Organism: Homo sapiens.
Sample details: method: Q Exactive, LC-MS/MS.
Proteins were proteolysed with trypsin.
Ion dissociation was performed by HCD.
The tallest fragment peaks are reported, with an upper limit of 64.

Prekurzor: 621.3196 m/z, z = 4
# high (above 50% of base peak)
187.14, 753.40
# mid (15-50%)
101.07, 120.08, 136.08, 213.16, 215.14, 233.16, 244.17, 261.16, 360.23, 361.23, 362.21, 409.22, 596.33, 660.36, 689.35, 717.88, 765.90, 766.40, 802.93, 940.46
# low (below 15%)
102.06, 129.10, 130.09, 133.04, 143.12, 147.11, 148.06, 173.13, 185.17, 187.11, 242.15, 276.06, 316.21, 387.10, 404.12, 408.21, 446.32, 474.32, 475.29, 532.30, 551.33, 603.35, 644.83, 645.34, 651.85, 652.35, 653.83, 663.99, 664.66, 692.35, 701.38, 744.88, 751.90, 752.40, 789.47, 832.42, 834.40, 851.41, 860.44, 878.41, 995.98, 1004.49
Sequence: TLFIQC(+57.02)DVADQQQLRDTFRK
Estimated confidence: 0.99
Runners-up: none in contention
Modifications: carbamidomethylation on C6; Elemental formula: C107H172N32O34S; Precursor mass error: +2.4 ppm; Protein: 15-hydroxyprostaglandin dehydrogenase [NAD(+)] (HPGD, P15428); Position in protein: 58-77; Species: Homo sapiens; Stretches of unproven order: T1-L2, Q11-D16, T17-R19
Matched peaks: y12^2 753.40 | a2 187.14 | immonium F 120.08 | y11^2 717.88 | b2 215.14 | y10^2 660.36 | y15^2 940.46 | b3 362.21 | y13^2 802.93 | immonium Q 101.07 | y1-H2O 129.10 | y16^2 1004.49 | y14^2 860.44 | y1 147.11 | b7 878.41 | y12-NH3^2 744.88 | internal QC(+57.02)D 404.12 | internal C(+57.02)D 276.06 | y10-NH3^2 M+1 652.35 | y10-NH3^2 651.85 | y16-NH3^2 995.98 | b5 603.35 | b4 475.29 | y1-NH3 130.09 | immonium C(cam) 133.04 | internal IQ 242.15 | y4 551.33